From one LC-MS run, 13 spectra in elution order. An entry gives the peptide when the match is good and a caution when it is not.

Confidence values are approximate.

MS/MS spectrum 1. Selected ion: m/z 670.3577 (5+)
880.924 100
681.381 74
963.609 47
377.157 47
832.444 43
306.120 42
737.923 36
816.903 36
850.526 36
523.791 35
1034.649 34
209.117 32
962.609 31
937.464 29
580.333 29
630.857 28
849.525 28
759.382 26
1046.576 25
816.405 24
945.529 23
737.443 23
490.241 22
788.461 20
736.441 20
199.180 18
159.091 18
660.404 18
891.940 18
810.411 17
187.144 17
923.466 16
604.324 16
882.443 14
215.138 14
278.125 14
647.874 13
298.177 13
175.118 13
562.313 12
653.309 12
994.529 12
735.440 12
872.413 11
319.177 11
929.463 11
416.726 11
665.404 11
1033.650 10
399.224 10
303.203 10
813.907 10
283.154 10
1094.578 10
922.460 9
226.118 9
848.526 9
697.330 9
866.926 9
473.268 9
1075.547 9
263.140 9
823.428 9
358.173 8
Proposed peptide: (cam)-GDKPTTIVREFTDNELITTLTIGNVKC(cam)VR
Confidence in the match: very low
Runners-up: GDK(cam)PTTIVREFTDNELITTLTIGNVKC(cam)VR (very low)
The doubt is over which residue is modified.
Identified fragments (first sequence): y1+ (175.118) | b3+ (358.173) | y7++ (416.726) | y8++ (473.268) | y9++ (523.791) | y4+ (562.313) | y10++ (580.333) | y11++ (630.857) | y12++ (681.381) | y13++ (737.923) | b13++ (759.382) | b14++ (816.405) | b14++ iso1 (816.903) | y7+ (832.444) | b15-NH3++ (872.413) | b15++ (880.924) | b16++ (937.464) | y8+ (945.529) | y9+ (1046.576)

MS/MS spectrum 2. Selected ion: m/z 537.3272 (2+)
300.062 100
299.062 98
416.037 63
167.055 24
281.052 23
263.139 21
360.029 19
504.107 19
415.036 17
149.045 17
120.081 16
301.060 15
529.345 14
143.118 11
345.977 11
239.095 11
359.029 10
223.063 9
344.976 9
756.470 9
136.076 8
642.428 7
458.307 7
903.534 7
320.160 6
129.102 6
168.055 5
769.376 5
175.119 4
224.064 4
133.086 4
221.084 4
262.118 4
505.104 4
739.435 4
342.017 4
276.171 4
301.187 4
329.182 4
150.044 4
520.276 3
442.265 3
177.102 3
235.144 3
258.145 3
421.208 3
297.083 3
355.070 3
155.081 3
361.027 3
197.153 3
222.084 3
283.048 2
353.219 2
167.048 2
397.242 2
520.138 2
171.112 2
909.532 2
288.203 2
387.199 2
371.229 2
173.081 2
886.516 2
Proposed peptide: GIFNLAAVLR
Confidence in the match: fairly high
Identified fragments: imm. F (120.081) | a2+ (143.118) | b2+ (171.112) | y1+ (175.119) | y2+ (288.203) | y4+ (458.307) | y5+ (529.345) | y6+ (642.428) | y7+ (756.470) | y8-NH3+ (886.516) | y8+ (903.534)

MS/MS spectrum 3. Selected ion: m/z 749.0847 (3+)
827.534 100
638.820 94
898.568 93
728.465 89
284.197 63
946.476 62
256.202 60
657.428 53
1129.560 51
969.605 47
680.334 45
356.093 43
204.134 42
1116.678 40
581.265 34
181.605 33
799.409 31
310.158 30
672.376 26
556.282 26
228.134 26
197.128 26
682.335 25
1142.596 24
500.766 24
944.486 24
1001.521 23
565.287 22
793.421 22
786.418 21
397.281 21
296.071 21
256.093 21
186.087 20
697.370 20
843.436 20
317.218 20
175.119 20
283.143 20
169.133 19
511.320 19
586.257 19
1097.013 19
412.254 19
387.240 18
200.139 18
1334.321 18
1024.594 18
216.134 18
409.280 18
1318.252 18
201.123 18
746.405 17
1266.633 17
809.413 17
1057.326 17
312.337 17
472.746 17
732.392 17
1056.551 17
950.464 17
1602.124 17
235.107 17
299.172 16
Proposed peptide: (cam)-ILLM(ox)QGGGTGQFAAVALNLIGK
Confidence in the match: low
Identified fragments: internal QG (186.087) | internal LN-CO (200.139) | y2+ (204.134) | internal LN (228.134) | a2+ (256.202) | b2+ (284.197) | internal ALN (299.172) | y3+ (317.218) | b3+ (397.281) | internal ALNL (412.254) | y6+ (657.428) | b5+ (672.376) | y7+ (728.465) | b7+ (786.418) | y8+ (827.534) | b8+ (843.436) | y9+ (898.568) | b9+ (944.486) | y10+ (969.605) | y11+ (1116.678) | b11+ (1129.560)

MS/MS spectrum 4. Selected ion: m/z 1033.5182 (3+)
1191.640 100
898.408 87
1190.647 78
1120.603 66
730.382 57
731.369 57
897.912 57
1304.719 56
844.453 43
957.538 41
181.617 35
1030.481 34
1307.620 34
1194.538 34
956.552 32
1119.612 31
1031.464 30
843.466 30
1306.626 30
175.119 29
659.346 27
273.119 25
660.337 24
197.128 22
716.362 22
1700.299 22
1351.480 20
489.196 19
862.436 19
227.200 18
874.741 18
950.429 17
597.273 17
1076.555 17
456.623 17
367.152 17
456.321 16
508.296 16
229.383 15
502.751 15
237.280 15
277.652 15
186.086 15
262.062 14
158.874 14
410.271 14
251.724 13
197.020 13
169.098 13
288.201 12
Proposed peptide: VPAFETAEGQYLSESNAIAYLLANEQ(deam)LR
Confidence in the match: low
Runners-up: VPAFETAEGQYLSESNAIAYLLAN(deam)EQLR (very low)
The doubt is over which residue is modified.
Identified fragments (first sequence): y1+ (175.119) | b2+ (197.128) | internal SNA (273.119) | y2+ (288.201) | y5+ (660.337) | b7+ (716.362) | y6+ (731.369) | y7+ (844.453) | y8+ (957.538) | b10+ (1030.481) | y9+ (1120.603) | y10+ (1191.640) | y11+ (1304.719) | b12+ (1306.626) | b12+ iso1 (1307.620)

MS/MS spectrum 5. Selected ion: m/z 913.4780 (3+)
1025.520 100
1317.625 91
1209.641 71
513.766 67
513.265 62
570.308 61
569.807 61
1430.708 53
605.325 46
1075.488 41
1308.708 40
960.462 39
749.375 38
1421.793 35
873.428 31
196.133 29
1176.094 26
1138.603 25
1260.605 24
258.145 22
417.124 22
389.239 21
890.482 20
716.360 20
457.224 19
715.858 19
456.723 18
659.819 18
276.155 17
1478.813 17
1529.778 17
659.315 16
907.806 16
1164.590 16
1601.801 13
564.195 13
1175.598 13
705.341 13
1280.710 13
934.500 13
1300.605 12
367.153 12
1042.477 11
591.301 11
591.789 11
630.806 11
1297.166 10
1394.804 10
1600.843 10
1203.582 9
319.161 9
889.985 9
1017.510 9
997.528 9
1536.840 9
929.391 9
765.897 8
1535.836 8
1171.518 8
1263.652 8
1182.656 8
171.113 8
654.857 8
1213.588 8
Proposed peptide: M(cam)RYVAAYLLAVLGGKDSPANSDLEK
Confidence in the match: very low
Runners-up: (cam)-MRYVAAYLLAVLGGKDSPANSDLEK (very low)
The doubt is over which residue is modified.
Identified fragments (first sequence): internal VA (171.113) | y2-H2O+ (258.145) | y2+ (276.155) | y3+ (389.239) | b7++ (456.723) | b7++ iso1 (457.224) | b8++ (513.265) | b8++ iso1 (513.766) | b9++ (569.807) | b9++ iso1 (570.308) | y5+ (591.301) | b10++ (605.325) | y12++ (630.806) | b11++ (654.857) | y13++ (659.315) | y13++ iso1 (659.819) | y6+ (705.341) | y14++ (715.858) | y14++ iso1 (716.360) | b6+ (749.375) | y8+ (873.428) | b16++ (889.985) | precursor-NH3+++ (907.806) | y9+ (960.462) | a8+ (997.528) | b8+ (1025.520) | y10+ (1075.488) | b9+ (1138.603) | b22++ (1175.598) | b22++ iso1 (1176.094) | y11+ (1203.582) | b10+ (1209.641) | y12+ (1260.605) | a11+ (1280.710) | y13-NH3+ (1300.605) | b11+ (1308.708) | y13+ (1317.625) | b12+ (1421.793) | y14+ (1430.708) | b13+ (1478.813) | y15+ (1529.778) | b14+ (1535.836) | b14+ iso1 (1536.840)

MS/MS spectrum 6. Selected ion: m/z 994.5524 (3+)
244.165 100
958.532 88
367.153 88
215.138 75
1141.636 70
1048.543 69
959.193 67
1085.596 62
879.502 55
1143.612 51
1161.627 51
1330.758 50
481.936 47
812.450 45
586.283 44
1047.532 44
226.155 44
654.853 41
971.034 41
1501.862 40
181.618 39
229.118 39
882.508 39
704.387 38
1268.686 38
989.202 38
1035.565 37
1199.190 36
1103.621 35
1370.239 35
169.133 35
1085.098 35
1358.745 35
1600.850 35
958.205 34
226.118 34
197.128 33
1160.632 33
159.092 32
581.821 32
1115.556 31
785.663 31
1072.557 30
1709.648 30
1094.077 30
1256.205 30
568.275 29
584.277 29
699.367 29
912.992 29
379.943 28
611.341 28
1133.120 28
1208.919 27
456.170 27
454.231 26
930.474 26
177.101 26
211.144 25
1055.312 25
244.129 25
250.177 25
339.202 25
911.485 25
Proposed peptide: LDDKNLLVEVQLLESKTYHALSNLPK via the M+1 peak
Confidence in the match: fairly high
Identified fragments: y2-H2O+ (226.155) | b2+ (229.118) | y2+ (244.165) | b4-H2O+ (454.231) | b5-H2O+ (568.275) | b5+ (586.283) | b6+ (699.367) | b7+ (812.450) | y8+ (879.502) | y16-NH3++ (912.992) | y17++ (971.034) | y18++ (1035.565) | y19++ (1085.098) | y19++ iso1 (1085.596) | y20-NH3++ (1133.120) | y20++ (1141.636) | y10+ (1143.612) | y12+ (1358.745)

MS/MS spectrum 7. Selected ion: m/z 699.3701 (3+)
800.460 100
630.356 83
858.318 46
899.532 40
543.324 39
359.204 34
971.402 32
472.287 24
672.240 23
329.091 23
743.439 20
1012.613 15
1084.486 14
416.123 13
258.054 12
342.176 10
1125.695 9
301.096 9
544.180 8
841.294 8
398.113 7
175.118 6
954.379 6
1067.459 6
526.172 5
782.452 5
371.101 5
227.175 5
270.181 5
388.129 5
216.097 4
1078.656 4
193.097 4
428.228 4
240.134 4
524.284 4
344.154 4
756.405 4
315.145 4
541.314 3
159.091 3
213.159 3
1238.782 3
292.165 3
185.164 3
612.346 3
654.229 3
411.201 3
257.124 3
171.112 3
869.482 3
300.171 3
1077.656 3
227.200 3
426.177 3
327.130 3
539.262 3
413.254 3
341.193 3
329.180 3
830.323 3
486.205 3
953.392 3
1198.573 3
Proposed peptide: C(cam)N(-nh3)ASQQWLLLVGISALPSR
Confidence in the match: medium
Identified fragments: imm. W (159.091) | internal GI (171.112) | y1+ (175.118) | internal LV-CO (185.164) | internal LV (213.159) | internal SQ (216.097) | internal LL (227.175) | internal QQ (257.124) | b2+ (258.054) | internal LVG (270.181) | internal WL (300.171) | a3+ (301.096) | internal QW (315.145) | b3+ (329.091) | internal GISA (329.180) | y3-H2O+ (341.193) | y3-NH3+ (342.176) | internal SQQ (344.154) | y3+ (359.204) | a4+ (388.129) | b4-H2O+ (398.113) | internal WLL (413.254) | b4+ (416.123) | internal QWL (428.228) | y4+ (472.287) | b5-H2O+ (526.172) | internal QWLL (541.314) | y5+ (543.324) | b5+ (544.180) | y6-H2O+ (612.346) | y6+ (630.356) | b6-H2O+ (654.229) | b6+ (672.240) | y7+ (743.439) | y8-H2O+ (782.452) | y8+ (800.460) | a7+ (830.323) | b7-NH3+ (841.294) | b7+ (858.318) | y9+ (899.532) | b8-H2O+ (953.392) | b8-NH3+ (954.379) | b8+ (971.402) | y10+ (1012.613) | b9-NH3+ (1067.459) | b9+ (1084.486) | y11+ (1125.695) | y12+ (1238.782)

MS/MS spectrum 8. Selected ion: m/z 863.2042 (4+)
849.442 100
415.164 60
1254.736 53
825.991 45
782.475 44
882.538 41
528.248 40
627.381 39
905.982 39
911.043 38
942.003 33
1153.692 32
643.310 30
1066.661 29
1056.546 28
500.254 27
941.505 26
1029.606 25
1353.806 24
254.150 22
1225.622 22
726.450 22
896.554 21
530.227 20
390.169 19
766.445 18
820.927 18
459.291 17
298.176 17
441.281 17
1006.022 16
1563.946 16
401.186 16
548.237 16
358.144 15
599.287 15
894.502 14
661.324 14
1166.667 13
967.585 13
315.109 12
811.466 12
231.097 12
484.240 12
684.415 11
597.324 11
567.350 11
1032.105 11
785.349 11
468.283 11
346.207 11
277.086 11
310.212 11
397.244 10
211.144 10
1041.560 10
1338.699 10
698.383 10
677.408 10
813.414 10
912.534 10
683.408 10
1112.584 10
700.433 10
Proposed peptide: C(pyrocam)TLGIADAKLGAAITEAIGVQC(cam)SHFGVVPEILR
Confidence in the match: medium
Identified fragments: b3+ (358.144) | b4+ (415.164) | a5+ (500.254) | b5+ (528.248) | b6+ (599.287) | y5+ (627.381) | y6+ (726.450) | b8+ (785.349) | y14++ (820.927) | y15++ (849.442) | y8+ (882.538) | y16++ (905.982) | y17++ (941.505) | y17++ iso1 (942.003) | y18++ (1006.022) | y9+ (1029.606) | y19++ (1056.546) | y10+ (1166.667) | b13+ (1225.622) | b14+ (1338.699)

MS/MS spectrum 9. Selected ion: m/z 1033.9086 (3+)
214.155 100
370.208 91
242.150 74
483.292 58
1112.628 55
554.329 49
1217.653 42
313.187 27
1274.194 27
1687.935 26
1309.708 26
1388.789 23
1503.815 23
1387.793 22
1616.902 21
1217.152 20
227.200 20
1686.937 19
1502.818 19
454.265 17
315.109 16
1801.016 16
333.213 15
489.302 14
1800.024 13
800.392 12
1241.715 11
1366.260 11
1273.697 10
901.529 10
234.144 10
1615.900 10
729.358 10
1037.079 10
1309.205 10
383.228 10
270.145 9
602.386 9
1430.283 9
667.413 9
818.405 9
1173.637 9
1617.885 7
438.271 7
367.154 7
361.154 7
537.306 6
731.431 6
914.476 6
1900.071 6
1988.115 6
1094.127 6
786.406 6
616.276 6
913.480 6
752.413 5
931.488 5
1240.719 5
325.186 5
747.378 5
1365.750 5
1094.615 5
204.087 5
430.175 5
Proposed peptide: (cam)-AIQLAISC(cam)LSSVLAIDFKPNGIEIGVVSK
Confidence in the match: medium
Identified fragments: a2+ (214.155) | y2+ (234.144) | b2+ (242.150) | internal QLA (313.187) | y3+ (333.213) | internal ISC(cam) (361.154) | b3+ (370.208) | b4+ (483.292) | y5+ (489.302) | b5-NH3+ (537.306) | b5+ (554.329) | y6+ (602.386) | b6+ (667.413) | y7+ (731.431) | y9+ (901.529) | b8+ (914.476) | y20++ (1037.079) | y11-H2O+ (1094.615) | y11+ (1112.628) | y22++ (1173.637) | y23++ (1217.152) | y23++ iso1 (1217.653) | y12+ (1240.719) | y24++ (1273.697) | y24++ iso1 (1274.194) | y25++ (1309.205) | y25++ iso1 (1309.708) | y26++ (1365.750) | y26++ iso1 (1366.260) | y13+ (1387.793) | y13+ iso1 (1388.789) | y14+ (1502.818) | y14+ iso1 (1503.815) | y15+ (1615.900) | y16+ (1686.937) | y16+ iso1 (1687.935) | y17+ (1800.024) | y17+ iso1 (1801.016)

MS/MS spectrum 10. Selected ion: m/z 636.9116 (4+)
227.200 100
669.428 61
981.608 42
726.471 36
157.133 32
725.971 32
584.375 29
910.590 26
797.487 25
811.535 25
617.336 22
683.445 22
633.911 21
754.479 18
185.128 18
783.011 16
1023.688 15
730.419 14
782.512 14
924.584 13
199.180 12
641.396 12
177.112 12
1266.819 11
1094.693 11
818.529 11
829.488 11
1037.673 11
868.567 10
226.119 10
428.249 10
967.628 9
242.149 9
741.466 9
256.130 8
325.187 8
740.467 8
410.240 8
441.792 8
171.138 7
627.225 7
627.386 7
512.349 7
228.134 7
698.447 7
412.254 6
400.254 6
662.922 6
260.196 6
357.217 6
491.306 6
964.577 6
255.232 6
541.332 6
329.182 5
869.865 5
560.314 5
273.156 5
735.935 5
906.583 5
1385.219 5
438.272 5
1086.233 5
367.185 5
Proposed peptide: ALLSK(cam)GLGLAIIAGSVLVKVPQVLK
Confidence in the match: very low
Runners-up: (cam)-ALLSKGLGLAIIAGSVLVKVPQVLK (very low)
The doubt is over which residue is modified.
Identified fragments (first sequence): a2+ (157.133) | b2+ (185.128) | internal PQ (226.119) | internal QV (228.134) | internal GLA (242.149) | y2+ (260.196) | internal SK(cam) (273.156) | internal VPQ (325.187) | internal IAGS (329.182) | internal PQVL (438.272) | b10++ (491.306) | y9++ (512.349) | y5+ (584.375) | b6+ (627.386) | y12++ (633.911) | y13++ (669.428) | y6+ (683.445) | y14++ (725.971) | y14++ iso1 (726.471) | b7+ (740.467) | y15++ (782.512) | y15++ iso1 (783.011) | b8+ (797.487) | y7+ (811.535) | b10-NH3+ (964.577) | b10+ (981.608) | y9+ (1023.688) | b11+ (1094.693) | y12+ (1266.819)

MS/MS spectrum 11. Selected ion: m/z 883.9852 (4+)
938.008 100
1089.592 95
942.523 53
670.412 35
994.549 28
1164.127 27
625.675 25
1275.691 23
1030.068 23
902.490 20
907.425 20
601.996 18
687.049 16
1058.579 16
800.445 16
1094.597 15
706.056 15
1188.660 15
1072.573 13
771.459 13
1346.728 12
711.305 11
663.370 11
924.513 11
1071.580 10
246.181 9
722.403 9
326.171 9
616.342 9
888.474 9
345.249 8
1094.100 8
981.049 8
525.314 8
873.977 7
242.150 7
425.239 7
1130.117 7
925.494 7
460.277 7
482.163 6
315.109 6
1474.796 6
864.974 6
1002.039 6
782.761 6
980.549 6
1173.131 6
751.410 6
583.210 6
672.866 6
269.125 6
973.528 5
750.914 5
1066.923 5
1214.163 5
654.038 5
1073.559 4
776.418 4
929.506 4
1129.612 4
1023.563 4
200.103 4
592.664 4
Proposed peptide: GDDH(cam)TKPVPKLVVGVFGAIAGAASVFGNTPLDVVK
Confidence in the match: low
Runners-up: (cam)-GDDHTKPVPKLVVGVFGAIAGAASVFGNTPLDVVK (very low); GD(cam)DHTKPVPKLVVGVFGAIAGAASVFGNTPLDVVK (very low); GDD(cam)HTKPVPKLVVGVFGAIAGAASVFGNTPLDVVK (very low)
The doubt is over which residue is modified.
Identified fragments (first sequence): internal AGA (200.103) | internal GAI (242.150) | y2+ (246.181) | internal PLD (326.171) | y3+ (345.249) | internal PLDV (425.239) | y4+ (460.277) | b4+ (482.163) | b5+ (583.210) | b17+++ (601.996) | b18+++ (625.675) | b19+++ (663.370) | y6+ (670.412) | b12++ (672.866) | b20+++ (687.049) | b21+++ (706.056) | b6+ (711.305) | b13++ (722.403) | b14++ (750.914) | b14++ iso1 (751.410) | y7+ (771.459) | b15++ (800.445) | b16-H2O++ (864.974) | b16++ (873.977) | b17++ (902.490) | b8+ (907.425) | y9-H2O+ (924.513) | y9-NH3+ (925.494) | b18++ (938.008) | y9+ (942.523) | b19++ (994.549) | b20++ (1030.068) | b21++ (1058.579) | y10-H2O+ (1071.580) | y10-NH3+ (1072.573) | y10+ (1089.592) | b22++ (1094.100) | b22++ iso1 (1094.597) | b23++ (1129.612) | b23++ iso1 (1130.117) | b24-H2O++ (1164.127) | b24++ (1173.131) | y11+ (1188.660) | b25-NH3++ (1214.163) | y12+ (1275.691) | y13+ (1346.728) | y15+ (1474.796)

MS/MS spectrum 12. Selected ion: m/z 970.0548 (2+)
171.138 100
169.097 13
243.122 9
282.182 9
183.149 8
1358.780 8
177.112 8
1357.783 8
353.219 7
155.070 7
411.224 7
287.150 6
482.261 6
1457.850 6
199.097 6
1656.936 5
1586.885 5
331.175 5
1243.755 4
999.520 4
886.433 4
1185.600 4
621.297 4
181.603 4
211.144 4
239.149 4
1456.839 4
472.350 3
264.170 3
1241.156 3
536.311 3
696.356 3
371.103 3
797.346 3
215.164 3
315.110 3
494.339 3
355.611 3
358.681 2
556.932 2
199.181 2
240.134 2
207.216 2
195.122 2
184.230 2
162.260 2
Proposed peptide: APIAEVDAYFYLLLLVK via the M+1 peak
Confidence in the match: fairly high
Identified fragments: b2+ (169.097) | b3-H2O+ (264.170) | b3+ (282.182) | b4+ (353.219) | y4+ (472.350) | b5+ (482.261) | b7+ (696.356) | y11+ (1357.783) | y11+ iso1 (1358.780) | y12+ (1456.839) | y12+ iso1 (1457.850) | y14+ (1656.936)

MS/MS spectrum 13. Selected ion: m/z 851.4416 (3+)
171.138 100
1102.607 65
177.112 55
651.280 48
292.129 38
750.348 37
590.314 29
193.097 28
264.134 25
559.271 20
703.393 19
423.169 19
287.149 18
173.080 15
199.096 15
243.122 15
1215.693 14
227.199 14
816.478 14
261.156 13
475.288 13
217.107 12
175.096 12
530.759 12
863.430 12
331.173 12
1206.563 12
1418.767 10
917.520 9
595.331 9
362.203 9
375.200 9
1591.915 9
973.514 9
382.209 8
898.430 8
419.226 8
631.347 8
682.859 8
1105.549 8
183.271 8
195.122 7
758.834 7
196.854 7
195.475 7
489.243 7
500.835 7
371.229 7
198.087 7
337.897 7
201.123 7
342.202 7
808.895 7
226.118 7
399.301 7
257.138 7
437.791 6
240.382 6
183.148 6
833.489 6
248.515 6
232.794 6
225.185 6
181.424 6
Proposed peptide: (cam)-YAMLDVLNTGAMIGQTLIDLTNK
Confidence in the match: medium
Identified fragments: a1+ (193.097) | y2+ (261.156) | a2+ (264.134) | y5-NH3++ (287.149) | b2+ (292.129) | internal LID (342.202) | y3+ (362.203) | b3+ (423.169) | y4+ (475.288) | y5+ (590.314) | b5+ (651.280) | y6+ (703.393) | b6+ (750.348) | y7+ (816.478) | b7+ (863.430) | y8+ (917.520) | y10+ (1102.607) | y11+ (1215.693)

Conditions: The sample was obtained from Drosophila melanogaster. Ovaries lysed in SDS, acetone precipitated, urea denatured, reduced, alkylated, trypsin digested; biotinylated peptides enriched on streptavidin beads and eluted with acetonitrile/TFA; label-free LC-MS/MS on Orbitrap Eclipse. Digestion: trypsin. Instrument: Orbitrap Eclipse; fragmentation: HCD.